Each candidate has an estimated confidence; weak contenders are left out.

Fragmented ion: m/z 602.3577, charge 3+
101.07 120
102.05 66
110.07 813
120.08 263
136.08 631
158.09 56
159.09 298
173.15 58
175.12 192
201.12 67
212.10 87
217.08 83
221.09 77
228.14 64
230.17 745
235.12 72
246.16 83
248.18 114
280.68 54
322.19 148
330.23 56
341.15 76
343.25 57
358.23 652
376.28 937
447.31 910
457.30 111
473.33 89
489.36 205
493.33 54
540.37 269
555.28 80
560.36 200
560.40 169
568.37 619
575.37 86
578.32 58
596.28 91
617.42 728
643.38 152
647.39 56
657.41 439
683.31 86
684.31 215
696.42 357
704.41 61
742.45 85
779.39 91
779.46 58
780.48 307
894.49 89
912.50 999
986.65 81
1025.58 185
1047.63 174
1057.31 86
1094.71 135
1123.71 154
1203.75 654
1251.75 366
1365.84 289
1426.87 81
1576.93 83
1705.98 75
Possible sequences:
- (+229.16)-QPLQTDIYGLAK(+229.16), probability 0.99
PTMs: a TMT 6/10/11-plex tag on the N-terminus and a TMT 6/10/11-plex tag on K12
Chemical formula: C77[13C]8H139N17[15N]2O23
Mass error: +0.7 ppm
Matched intensity: 54%
From protein: Ceramide synthase 3 (CERS3, Q8IU89)
Residues: 93-104
Species: Homo sapiens
Fragment matches: y1 (376.28), y2 (447.31), y3 (560.40), y4 (617.42), y5 (780.48), b1 (358.23), b3 (568.37), b4 (696.42), b6 (912.50), b7 (1025.58), b5-H2O (779.46), b6-H2O (894.49), a1 (330.23), a3 (540.37), internal TD (217.08), internal YG (221.09), internal PLQTD (555.28), imm Q (101.07), imm Y (136.08), cleaved tag (230.17)

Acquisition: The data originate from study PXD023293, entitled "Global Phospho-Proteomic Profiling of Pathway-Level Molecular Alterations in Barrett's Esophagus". In terms of species, the sample is from Homo sapiens. Sample details: material: esophageal biopsy; multiplexed: Barrett's esophagus, paired adjacent normal and non-Barrett's control biopsies. Proteins were digested with trypsin. Data were collected on Q Exactive HF-X. Fragment peaks have been charge-reduced to 1+ wherever their charge could be determined.